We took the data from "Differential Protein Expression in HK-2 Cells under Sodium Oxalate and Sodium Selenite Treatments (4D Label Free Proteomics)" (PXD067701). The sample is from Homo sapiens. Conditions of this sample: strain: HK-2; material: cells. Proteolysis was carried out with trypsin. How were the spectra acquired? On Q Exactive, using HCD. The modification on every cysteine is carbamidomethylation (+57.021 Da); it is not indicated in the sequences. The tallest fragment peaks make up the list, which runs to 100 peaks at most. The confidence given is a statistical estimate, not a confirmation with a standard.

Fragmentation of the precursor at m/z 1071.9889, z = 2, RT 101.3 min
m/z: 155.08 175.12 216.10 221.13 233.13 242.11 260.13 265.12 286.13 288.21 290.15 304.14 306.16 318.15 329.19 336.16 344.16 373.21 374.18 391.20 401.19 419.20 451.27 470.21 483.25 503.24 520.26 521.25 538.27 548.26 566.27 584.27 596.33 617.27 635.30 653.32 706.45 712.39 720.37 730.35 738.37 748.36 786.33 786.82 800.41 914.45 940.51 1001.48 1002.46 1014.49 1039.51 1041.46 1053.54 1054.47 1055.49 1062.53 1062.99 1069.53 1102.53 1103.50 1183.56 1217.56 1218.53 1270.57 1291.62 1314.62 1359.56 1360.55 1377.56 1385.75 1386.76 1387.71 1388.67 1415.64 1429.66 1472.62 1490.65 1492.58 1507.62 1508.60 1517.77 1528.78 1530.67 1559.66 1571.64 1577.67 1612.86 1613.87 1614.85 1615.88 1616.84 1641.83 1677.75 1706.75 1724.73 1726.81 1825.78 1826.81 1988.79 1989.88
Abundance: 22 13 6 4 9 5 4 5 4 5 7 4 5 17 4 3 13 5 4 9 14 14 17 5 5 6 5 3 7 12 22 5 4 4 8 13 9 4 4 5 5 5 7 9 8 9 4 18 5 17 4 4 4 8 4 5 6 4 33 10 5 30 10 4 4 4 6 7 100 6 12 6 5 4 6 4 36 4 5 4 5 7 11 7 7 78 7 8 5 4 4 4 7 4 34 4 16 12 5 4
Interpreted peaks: y1 175.12, y2 288.21, y3 451.27, y6 800.41, y7 914.45, y8 1001.48, y9 1102.53, y10 1217.56, b2 155.08, b3 318.15, b4 419.20, b5 566.27, b13 1490.65, b14 1577.67, y11-NH3 1360.55, y14-H2O 1706.75, b4-H2O 401.19, b5-H2O 548.26, b13-H2O 1472.62, b14-H2O 1559.66, a3 290.15, a4 391.20, a5 538.27, p-H2O++ 1062.99, YT internal 265.12, TFS internal 336.16
Interpretation: GPYTFSICDTSNFSDYIR
Probability: 99%
Chemical formula: C95H135N23O32S
Calculated monoisotopic mass: 2141.9364 Da
Precursor mass error: +12.5 ppm
Share of listed intensity explained: 42%
Backbone bonds with an ion: 14 of 17
Termini: one end was not made by the enzyme